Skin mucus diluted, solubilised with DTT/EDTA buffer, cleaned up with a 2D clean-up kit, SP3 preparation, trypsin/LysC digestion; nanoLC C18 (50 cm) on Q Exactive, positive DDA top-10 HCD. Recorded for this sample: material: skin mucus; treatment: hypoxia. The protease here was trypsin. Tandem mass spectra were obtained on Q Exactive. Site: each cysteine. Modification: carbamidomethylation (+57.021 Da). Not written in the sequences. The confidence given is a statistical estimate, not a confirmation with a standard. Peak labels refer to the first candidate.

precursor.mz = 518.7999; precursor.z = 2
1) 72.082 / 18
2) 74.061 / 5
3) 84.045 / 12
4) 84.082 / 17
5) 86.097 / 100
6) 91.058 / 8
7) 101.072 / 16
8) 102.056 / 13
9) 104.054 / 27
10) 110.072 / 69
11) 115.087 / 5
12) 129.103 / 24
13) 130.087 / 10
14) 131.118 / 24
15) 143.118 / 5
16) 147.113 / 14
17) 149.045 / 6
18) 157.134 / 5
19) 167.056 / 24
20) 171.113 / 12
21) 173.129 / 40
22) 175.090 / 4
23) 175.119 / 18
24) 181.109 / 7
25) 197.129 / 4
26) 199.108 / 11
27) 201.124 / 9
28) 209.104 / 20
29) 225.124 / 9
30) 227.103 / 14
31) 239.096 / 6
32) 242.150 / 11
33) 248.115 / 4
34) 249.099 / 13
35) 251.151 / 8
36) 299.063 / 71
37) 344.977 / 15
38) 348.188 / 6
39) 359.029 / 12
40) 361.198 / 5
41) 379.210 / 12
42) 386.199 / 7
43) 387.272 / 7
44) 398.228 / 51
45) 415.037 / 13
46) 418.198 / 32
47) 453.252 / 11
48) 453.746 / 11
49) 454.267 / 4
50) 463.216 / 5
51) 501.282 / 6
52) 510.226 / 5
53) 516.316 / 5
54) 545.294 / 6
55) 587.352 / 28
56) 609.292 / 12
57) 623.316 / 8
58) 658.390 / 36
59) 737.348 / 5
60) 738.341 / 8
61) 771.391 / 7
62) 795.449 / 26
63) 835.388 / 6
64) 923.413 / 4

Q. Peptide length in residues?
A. A total of 9 residues.

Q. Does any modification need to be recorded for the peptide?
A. No, nothing to report.

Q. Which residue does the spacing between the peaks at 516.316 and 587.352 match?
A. The residue matching the gap of 71.036 is alanine (A), residue mass 71.037.

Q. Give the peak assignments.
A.
| m/z | ion |
|---|---|
| 86.097 | imm(L/I) |
| 110.072 | imm(H) |
| 398.228 | y7 2+ |
| 658.390 | y6 |
| 587.352 | y5 |
| 795.449 | y7 |
| 209.104 | internal HA |
| 175.119 | y1 |
| 72.082 | imm(V) |
| 101.072 | imm(Q) |
| 102.056 | imm(E) |
| 379.210 | b3 |
| 84.045 | imm(E-H2O) |
| 453.252 | y8-H2O 2+ |
| 453.746 | y8-NH3 2+ |
| 242.150 | b2 |
| 225.124 | b2-NH3 |
| 387.272 | y3 |
| 181.109 | internal HA-CO |
| 516.316 | y4 |
| 361.198 | b3-H2O |

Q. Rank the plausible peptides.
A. LQHAAELVR
Estimated probability: 0.99
Other contenders: n/a

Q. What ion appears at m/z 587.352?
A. mz=587.352; ion=y5; description=the last 5 residues (AELVR), charge 1+

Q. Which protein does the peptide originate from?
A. Programmed cell death 6-interacting protein (pdcd6ip, A0A671U1Q6), residues 276 to 284.